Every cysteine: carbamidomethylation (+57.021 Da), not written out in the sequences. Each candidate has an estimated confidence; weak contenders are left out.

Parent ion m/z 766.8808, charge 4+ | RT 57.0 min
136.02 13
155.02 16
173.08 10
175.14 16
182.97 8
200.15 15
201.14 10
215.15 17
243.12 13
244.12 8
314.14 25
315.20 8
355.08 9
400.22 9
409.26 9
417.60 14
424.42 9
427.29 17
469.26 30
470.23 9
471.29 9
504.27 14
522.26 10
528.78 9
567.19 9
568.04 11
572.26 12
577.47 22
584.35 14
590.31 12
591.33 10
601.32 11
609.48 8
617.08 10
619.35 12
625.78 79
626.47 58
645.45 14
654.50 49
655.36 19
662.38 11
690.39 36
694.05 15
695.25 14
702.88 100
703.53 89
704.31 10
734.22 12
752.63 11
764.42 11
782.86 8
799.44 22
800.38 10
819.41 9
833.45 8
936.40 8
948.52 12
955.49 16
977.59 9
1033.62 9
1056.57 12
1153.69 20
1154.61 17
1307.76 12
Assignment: EIAIYQDDLEGDAQVPGPPTGVHASEISR (0.99)
Modifications: none
Elemental formula: C132H206N36O48
Mass error: +5.1 ppm
Cleavages seen: 17 of 28
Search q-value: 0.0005
Protein: Myomesin-2 (MYOM2, P54296)
Position in protein: 496-524
Measured neutral mass: 3063.494 Da
Peak assignments:
136.02 13 immonium Y
155.02 16 none
173.08 10 none
175.14 16 y1
182.97 8 none
200.15 15 none
201.14 10 none
215.15 17 a2
243.12 13 b2
244.12 8 none
314.14 25 b3
315.20 8 none
355.08 9 none
400.22 9 y7++
409.26 9 b4-H2O
417.60 14 none
424.42 9 none
427.29 17 b4
469.26 30 y14+++
470.23 9 none
471.29 9 none
504.27 14 y4
522.26 10 none
528.78 9 y10++
567.19 9 none
568.04 11 none
572.26 12 b5-H2O
577.47 22 y11++
584.35 14 none
590.31 12 b5
591.33 10 y5
601.32 11 none
609.48 8 none
617.08 10 none
619.35 12 none
625.78 79 y19+++ or y12++
626.47 58 none
645.45 14 none
654.50 49 y13++
655.36 19 none
662.38 11 y6
690.39 36 a6
694.05 15 y14-H2O++
695.25 14 none
702.88 100 y14++
703.53 89 none
704.31 10 none
734.22 12 none
752.63 11 y15++
764.42 11 none
782.86 8 none
799.44 22 y7
800.38 10 y7 13C
819.41 9 none
833.45 8 b7
936.40 8 none
948.52 12 b8
955.49 16 y9
977.59 9 none
1033.62 9 none
1056.57 12 y10
1153.69 20 y11
1154.61 17 y11 13C
1307.76 12 y13

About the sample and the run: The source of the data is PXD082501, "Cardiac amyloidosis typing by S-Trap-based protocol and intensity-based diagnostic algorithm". Taxonomy: Homo sapiens. Experimental condition: material: endomyocardial biopsy, amyloid-rich microdissected area; clinical group: cardiac amyloidosis; extract: S-Trap tryptic digest. The peptides come from proteins digested with trypsin. Acquisition: HCD on Orbitrap Fusion. Fragment tolerance: 0.5 m/z.